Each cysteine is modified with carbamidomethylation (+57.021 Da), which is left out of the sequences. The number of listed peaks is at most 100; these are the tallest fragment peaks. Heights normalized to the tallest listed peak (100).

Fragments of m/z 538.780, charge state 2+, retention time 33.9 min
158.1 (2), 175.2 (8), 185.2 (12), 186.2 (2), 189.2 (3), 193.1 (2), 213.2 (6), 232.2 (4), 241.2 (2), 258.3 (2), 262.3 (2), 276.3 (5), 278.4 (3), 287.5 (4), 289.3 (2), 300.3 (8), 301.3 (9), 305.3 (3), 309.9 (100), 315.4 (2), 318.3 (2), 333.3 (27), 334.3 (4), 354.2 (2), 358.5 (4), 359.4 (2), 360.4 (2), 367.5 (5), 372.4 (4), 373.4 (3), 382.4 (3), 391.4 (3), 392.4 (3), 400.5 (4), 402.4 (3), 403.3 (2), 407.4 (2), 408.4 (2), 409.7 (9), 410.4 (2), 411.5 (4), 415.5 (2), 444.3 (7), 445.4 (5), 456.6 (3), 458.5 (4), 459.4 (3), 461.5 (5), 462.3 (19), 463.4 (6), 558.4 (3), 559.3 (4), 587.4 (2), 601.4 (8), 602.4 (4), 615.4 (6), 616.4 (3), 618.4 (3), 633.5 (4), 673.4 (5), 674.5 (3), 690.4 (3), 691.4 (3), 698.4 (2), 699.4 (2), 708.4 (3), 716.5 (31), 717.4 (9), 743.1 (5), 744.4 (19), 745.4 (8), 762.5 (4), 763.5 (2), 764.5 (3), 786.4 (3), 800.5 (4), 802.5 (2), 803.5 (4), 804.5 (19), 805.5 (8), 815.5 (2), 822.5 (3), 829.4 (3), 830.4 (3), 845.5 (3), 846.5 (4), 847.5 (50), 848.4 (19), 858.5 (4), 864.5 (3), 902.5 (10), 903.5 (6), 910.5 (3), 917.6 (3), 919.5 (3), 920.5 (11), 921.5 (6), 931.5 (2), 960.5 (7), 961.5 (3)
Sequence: VIMDRETGR, 0.99
Modified residues: none; Calculated mass: 1075.5444 Da; Intensity explained: 58%; Precursor neutral mass: 1075.545 Da; Stretches of unproven order: V1-I2, M3-D4
Fragment matches:
mz,ion
175.2,y(1)
232.2,y(2)
333.3,y(3)
462.3,y(4)
618.4,y(5)
309.9,y(5)^2
864.5,y(7)
213.2,b(2)
615.4,b(5)
744.4,b(6)
845.5,b(7)
902.5,b(8)
158.1,y(1)-NH3
444.3,y(4)-H2O
601.4,y(5)-NH3
846.5,y(7)-H2O
847.5,y(7)-NH3
960.5,y(8)-NH3
185.2,a(2)
716.5,a(6) or y(6)-NH3
463.4,y(4) isotope
602.4,y(5)-NH3 isotope
616.4,b(5) isotope
745.4,b(6) isotope
848.4,y(7)-NH3 isotope
903.5,b(8) isotope
961.5,y(8)-NH3 isotope

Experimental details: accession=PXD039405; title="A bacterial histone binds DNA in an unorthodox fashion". Sample conditions: organism: Bdellovibrio bacteriovorus; material: cells; extract: sucrose gradient top fraction (soluble cytosolic proteins); method: LTQ Orbitrap Velos, CID, 120 min stepped gradient. The protease here was trypsin. Ions fragmented via CID. Fragment m/z values are accurate only to about 0.5.